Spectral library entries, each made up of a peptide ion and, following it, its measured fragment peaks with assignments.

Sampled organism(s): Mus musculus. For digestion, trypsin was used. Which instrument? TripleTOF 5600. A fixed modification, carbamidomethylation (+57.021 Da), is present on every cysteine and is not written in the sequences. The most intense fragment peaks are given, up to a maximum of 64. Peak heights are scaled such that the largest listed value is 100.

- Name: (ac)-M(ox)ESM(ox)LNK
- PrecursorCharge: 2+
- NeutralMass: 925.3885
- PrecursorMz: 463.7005
#m/e  height  annotation
737.348  100.00  y6
190.051  30.18  b1
608.301  23.21  y5
129.105  18.55
431.700  18.55  parent-64^2+
673.365  18.55
147.111  16.37  y1
454.724  14.60
342.127  13.92  b3-64
261.152  11.60  y2
374.235  11.60  y3
702.308  11.60
719.337  11.60  y6-18
227.100  9.28
493.197  9.28
525.265  9.28
666.248  9.28  b5
672.369  9.28
698.279  7.60
638.383  7.09
228.023  6.96
244.151  6.96
253.098  6.96
346.101  6.96
358.194  6.96
364.123  6.96
369.102  6.96
757.383  6.96
148.054  4.64
155.116  4.64
725.372  4.64
726.383  4.64
730.344  4.64
810.315  4.64
868.404  4.64
1342.768  2.47
948.520  2.32
1119.611  2.32
1147.523  2.32
1191.650  2.32
1196.560  2.32
948.463  1.09
Confidence: 99%